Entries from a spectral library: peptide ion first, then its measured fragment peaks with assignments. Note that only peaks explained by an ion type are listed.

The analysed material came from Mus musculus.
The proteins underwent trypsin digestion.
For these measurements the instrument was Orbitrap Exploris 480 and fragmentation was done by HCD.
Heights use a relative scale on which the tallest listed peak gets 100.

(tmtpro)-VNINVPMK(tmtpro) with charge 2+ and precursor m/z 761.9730
679.418,100 (y3)
745.458,64 (b4)
844.527,46 (b5)
451.323,45 (y1)
305.216,35 (cleaved tag)
404.285,33 (b1)
518.329,33 (b2)
631.415,19 (b3)
376.290,16 (a1)
778.487,12 (y4)
816.532,11 (a5)
892.530,9 (y5)
603.419,9 (a3)
717.463,8 (a4)
582.369,6 (y2)
1119.663,6 (y7)
662.386,5 (y3-NH3)
200.141,5 (int NI-CO)
228.136,5 (int NI)
Confidence in the match: near certain